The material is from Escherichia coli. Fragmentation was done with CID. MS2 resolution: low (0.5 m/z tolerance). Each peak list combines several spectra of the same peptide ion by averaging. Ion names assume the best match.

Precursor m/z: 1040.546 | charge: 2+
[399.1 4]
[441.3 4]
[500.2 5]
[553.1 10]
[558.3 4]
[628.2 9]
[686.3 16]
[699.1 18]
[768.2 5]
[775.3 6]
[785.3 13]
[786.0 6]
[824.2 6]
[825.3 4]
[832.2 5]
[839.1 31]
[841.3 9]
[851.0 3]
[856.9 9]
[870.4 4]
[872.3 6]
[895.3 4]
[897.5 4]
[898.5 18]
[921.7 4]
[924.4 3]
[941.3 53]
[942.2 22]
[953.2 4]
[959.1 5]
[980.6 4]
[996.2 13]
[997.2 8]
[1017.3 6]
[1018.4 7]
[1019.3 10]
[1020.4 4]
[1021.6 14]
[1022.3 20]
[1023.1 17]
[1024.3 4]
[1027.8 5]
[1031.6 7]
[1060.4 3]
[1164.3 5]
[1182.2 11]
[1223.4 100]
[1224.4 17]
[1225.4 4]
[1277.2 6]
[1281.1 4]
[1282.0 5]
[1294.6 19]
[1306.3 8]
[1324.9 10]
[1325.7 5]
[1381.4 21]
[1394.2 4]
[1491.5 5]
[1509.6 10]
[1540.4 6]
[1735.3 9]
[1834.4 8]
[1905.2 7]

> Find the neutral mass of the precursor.
2079.077 Da, from (m/z − 1.00728) × 2.

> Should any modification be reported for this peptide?
Yes, it is modified: cyclised carbamidomethylation on C1.

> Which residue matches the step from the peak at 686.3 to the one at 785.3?
For a gap of 99.0, the match is valine (V), with residue mass 99.1.

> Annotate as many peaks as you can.
b(4) 399.1, b(5) 500.2, b(6)-H2O 553.1, y(5) 558.3, b(7) 628.2, y(6) 686.3, b(8) 699.1, y(7) 785.3, b(9) 786.0, b(10)-H2O 839.1, y(17)^2+ 841.3, b(10) 856.9, y(8) 898.5, b(13)-H2O 1164.3, b(13) 1182.2, y(11) 1223.4, y(11) iso1 1224.4, y(12) 1294.6, y(13) 1381.4, y(15)-H2O 1491.5, y(15) 1509.6

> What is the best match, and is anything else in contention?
{"C[+39.9949]VGVTAGASAPDILVQNVVAR": "high, 99%"}